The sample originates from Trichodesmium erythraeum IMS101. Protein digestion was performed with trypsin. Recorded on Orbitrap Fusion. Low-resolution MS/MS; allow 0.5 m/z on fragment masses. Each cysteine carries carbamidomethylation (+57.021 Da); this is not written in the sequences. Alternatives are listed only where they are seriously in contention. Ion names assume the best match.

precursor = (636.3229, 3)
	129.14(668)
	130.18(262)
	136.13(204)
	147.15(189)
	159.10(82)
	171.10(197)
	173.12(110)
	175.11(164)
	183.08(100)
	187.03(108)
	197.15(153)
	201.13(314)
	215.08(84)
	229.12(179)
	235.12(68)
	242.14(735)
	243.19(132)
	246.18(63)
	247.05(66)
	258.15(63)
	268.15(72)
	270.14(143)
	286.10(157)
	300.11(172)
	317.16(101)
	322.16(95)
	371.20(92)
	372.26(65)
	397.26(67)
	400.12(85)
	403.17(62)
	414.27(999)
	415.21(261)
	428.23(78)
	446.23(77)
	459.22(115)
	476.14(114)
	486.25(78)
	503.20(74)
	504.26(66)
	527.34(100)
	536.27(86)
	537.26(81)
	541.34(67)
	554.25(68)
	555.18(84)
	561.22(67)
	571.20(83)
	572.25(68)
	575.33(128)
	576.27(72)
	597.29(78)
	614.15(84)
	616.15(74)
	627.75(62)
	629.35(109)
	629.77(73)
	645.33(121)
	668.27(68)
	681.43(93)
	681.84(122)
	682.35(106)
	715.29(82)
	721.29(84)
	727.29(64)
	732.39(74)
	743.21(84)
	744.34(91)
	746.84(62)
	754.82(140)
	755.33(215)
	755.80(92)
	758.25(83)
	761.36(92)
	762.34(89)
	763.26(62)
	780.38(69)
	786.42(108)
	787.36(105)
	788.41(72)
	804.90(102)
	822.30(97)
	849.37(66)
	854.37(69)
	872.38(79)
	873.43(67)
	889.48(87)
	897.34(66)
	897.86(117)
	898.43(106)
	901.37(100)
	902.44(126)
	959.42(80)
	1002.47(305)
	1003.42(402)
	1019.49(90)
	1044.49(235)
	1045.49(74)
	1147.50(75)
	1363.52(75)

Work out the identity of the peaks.
y1-H2O+ (129.14); y1+ (147.15); imm W (159.10); b2+ (171.10); y2-NH3+ (229.12); y2+ (246.18); b3+ (300.11); y3+ (317.16); a4+ (371.20); y4-H2O+ (428.23); y4+ (446.23); y5+ (575.33); y11++ (681.84); b7-NH3+ or y6-NH3+ (744.34); y12++ (755.33); y6+ or b7+ (761.36); y13++ (804.90); y7+ or b8+ (889.48); y15++ (897.86)

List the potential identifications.
LGEVFSQQEKWEEAVK - 0.99

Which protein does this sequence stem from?
Glycosyl transferase, family 2 (Tery_2707, Q111C8), residues 530 to 545.